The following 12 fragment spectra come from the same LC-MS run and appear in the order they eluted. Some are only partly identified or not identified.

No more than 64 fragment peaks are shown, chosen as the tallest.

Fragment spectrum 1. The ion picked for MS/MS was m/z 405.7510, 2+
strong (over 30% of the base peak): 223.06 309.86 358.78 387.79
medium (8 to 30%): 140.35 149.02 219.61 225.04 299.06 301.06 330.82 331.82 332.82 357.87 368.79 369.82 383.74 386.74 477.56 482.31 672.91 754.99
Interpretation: unknown
Neutral mass: 809.487 Da

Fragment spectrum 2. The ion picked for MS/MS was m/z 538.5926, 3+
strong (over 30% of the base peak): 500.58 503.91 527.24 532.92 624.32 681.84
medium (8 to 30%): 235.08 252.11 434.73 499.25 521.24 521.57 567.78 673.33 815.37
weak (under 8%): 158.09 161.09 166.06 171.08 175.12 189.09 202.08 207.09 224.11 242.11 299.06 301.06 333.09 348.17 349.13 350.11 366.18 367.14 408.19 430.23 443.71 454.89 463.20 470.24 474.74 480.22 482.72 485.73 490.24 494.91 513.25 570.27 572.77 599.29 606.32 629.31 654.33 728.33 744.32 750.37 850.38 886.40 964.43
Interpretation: unidentified
Neutral mass: 1612.756 Da
Seems to contain ions of: STASEESAHR, charge 2, m/z 537.75; its peaks: 175.12 is y1, 189.09 is b2, 470.24 is y4, 599.29 is y5, 728.33 is y6, 815.37 is y7, 886.40 is y8

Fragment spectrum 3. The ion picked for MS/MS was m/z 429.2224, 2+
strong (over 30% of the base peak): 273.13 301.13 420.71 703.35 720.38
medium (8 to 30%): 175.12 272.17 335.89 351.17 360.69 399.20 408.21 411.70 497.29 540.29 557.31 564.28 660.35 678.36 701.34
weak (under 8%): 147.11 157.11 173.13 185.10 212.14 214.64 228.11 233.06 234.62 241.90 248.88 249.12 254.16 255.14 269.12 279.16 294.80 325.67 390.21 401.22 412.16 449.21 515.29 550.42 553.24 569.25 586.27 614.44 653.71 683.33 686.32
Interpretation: RWGGEPR [55%]
Neutral mass: 856.430 Da
Explained peaks: 157.11 is y1-18, 175.12 is y1, 254.16 is y2-18, 255.14 is y2-17, 272.17 is y2, 301.13 is int(WGG), 351.17 is y6(2+), 401.22 is y3, 420.71 is precursor-17(2+), 569.25 is b5-17, 586.27 is b5, 683.33 is b6, 701.34 is y6

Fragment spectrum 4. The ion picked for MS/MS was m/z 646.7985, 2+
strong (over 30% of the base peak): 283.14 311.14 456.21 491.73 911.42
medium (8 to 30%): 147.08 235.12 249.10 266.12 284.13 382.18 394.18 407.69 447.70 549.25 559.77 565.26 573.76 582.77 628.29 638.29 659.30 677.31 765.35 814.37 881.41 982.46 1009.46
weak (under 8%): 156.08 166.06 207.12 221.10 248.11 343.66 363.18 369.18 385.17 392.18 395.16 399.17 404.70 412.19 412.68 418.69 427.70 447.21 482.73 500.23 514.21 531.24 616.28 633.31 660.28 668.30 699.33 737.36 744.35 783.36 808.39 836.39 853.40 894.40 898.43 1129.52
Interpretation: no reliable match
Neutral mass: 1291.582 Da

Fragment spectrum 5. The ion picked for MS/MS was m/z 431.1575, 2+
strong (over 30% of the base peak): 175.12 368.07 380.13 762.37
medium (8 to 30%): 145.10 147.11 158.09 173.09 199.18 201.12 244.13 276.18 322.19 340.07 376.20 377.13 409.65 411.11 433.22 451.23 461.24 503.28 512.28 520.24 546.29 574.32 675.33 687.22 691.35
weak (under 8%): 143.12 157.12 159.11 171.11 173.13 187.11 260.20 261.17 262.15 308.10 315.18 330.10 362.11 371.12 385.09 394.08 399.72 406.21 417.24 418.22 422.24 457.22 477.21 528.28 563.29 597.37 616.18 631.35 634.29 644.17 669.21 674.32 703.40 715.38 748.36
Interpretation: not identified
Neutral mass: 860.300 Da

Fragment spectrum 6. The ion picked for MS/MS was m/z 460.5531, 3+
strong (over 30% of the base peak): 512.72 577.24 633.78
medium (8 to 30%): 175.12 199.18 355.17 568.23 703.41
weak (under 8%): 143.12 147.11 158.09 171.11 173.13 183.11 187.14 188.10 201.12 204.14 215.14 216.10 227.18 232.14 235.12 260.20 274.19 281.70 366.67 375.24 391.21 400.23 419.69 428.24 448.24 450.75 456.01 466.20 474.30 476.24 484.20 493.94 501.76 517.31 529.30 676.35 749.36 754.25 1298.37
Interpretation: none found
Neutral mass: 1378.637 Da

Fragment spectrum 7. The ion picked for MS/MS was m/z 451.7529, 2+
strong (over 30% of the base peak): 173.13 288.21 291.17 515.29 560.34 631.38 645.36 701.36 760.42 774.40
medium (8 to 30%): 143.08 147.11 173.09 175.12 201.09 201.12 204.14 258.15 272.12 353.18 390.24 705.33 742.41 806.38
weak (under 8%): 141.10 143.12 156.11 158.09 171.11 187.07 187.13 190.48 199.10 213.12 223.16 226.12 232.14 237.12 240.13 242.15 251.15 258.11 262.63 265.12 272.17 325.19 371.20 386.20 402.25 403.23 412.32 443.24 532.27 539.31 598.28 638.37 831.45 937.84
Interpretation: KEIEDLR [45%] / KEIEDIR [45%]
Mass alone cannot separate the I and L versions.
Neutral mass: 901.491 Da
Explained peaks (top candidate): 158.09 is y1-17, 175.12 is y1, 240.13 is b2-18, 258.15 is b2, 288.21 is y2, 386.20 is y3-17, 403.23 is y3, 443.24 is precursor-17(2+), 532.27 is y4, 598.28 is b5-17, 645.36 is y5, 774.40 is y6

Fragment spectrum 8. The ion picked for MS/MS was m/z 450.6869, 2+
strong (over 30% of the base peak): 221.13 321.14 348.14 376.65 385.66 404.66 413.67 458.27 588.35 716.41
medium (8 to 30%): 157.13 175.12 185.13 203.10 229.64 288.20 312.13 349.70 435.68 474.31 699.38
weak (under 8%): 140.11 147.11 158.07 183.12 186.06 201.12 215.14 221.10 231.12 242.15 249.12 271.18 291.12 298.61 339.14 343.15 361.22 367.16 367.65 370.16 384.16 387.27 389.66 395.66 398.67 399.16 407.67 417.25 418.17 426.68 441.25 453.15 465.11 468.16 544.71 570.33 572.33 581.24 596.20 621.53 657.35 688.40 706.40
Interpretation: not identified
Neutral mass: 899.359 Da

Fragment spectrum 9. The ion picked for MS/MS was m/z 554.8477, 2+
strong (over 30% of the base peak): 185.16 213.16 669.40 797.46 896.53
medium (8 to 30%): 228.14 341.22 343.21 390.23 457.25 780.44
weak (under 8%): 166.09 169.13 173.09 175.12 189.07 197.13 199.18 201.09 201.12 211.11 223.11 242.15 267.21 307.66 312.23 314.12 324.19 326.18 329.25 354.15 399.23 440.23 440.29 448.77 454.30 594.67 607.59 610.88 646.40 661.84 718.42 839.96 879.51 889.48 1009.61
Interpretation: unknown
Neutral mass: 1107.681 Da

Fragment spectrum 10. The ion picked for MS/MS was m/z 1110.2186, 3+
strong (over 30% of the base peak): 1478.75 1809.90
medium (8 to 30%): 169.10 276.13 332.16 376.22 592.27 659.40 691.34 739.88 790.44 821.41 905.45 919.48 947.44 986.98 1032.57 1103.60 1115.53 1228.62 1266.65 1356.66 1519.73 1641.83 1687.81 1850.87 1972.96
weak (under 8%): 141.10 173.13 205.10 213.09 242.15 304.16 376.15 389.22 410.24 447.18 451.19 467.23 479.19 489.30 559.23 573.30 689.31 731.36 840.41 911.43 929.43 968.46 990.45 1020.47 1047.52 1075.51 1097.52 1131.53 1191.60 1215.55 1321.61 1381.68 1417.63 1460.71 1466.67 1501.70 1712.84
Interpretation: none found
Neutral mass: 3327.634 Da
Seems to contain ions of: GFAIGNGLTDPALQYPAYPDYALEMGLITQK, charge 3, m/z 1109.89; its peaks: 205.10 is b2, 276.13 is b3, 376.22 is y3, 389.22 is b4, 489.30 is y4, 659.40 is y6, 790.44 is y7, 1032.57 is y9, 1641.83 is y14, 1809.90 is y16, 1972.96 is y17

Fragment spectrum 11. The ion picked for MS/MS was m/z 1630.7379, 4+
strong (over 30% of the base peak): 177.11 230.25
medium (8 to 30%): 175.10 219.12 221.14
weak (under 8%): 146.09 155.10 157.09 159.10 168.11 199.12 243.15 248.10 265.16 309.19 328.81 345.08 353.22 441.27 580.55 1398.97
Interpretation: no peptide assigned
Neutral mass: 6518.922 Da

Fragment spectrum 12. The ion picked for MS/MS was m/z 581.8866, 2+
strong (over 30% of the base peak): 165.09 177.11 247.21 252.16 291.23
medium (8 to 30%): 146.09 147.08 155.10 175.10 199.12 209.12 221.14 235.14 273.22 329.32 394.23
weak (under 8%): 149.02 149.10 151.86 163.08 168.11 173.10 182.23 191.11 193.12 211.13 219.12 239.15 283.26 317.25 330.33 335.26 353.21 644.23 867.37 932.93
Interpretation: not identified
Neutral mass: 1161.759 Da

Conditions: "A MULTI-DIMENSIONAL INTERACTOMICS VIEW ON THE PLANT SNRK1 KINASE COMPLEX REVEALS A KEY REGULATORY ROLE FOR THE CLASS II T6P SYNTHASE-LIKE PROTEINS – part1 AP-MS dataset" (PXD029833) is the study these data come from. The sample was prepared from Arabidopsis thaliana. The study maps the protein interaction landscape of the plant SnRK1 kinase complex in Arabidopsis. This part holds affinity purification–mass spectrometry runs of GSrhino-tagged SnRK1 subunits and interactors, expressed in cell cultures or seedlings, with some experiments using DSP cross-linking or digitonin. Enzymatic digestion was performed using trypsin.